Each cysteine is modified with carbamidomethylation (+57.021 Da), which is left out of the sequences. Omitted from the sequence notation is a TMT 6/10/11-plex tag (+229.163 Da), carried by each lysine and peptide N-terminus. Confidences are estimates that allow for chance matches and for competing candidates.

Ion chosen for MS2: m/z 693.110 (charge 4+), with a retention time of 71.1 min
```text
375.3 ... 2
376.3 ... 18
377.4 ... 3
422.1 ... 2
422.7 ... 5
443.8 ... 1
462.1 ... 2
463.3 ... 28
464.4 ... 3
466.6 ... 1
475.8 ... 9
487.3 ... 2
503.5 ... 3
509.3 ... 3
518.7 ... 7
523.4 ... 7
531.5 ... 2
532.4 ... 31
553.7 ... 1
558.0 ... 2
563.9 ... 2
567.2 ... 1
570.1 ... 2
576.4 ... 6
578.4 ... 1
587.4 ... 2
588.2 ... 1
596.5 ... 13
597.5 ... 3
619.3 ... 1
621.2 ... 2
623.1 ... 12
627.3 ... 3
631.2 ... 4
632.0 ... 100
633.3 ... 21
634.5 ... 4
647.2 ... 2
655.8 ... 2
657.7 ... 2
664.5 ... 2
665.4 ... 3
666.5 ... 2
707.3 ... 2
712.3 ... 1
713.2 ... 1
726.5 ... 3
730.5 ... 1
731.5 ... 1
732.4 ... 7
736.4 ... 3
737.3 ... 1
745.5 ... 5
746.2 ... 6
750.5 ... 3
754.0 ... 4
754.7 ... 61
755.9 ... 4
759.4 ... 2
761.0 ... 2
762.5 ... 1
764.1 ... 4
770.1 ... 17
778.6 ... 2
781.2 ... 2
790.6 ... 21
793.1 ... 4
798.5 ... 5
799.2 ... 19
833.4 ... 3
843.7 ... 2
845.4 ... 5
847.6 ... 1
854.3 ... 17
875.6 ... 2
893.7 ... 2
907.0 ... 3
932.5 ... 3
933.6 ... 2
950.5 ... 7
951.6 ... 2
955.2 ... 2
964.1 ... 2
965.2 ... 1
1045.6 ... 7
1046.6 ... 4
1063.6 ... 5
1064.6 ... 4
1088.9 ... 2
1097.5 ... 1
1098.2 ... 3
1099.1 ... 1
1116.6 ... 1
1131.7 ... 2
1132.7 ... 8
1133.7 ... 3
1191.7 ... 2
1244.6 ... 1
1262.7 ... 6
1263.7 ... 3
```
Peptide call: ADASGM(ox)DGIQAPTGFFDPLGLSK
Confidence in the match: 99%
Competing matches: none
Cleavages seen: 10 of 22; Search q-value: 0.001; Precursor neutral mass: 2768.411 Da
Identified fragments:
- 376.3: y1
- 463.3: y2
- 576.4: y3
- 633.3: y4
- 843.7: y6
- 754.7: y12++
- 854.3: y14++
- 631.2: b5
- 950.5: b8
- 475.8: b8++
- 1063.6: b9
- 532.4: b9++
- 1191.7: b10
- 596.5: b10++
- 1262.7: b11
- 632.0: b11++
- 623.1: b11-H2O++
- 377.4: y1 iso1
- 464.4: y2 iso1
- 634.5: y4 iso1
- 951.6: b8 iso1
- 1064.6: b9 iso1
- 1263.7: b11 iso1

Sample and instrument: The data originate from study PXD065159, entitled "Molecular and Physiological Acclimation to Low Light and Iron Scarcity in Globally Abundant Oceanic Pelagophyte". The analysed material came from Pelagomonas calceolata. The sample: strain: CCMP1756; material: cells; medium: Aquil synthetic seawater; mixed conditions: iron replete, deplete and resupply at high and low light, day and night, plus pooled reference; fraction: 3. The digestion used trypsin. The measurements used LTQ Orbitrap Velos as the mass spectrometer and CID for fragmentation. MS2 resolution: low (0.5 m/z tolerance).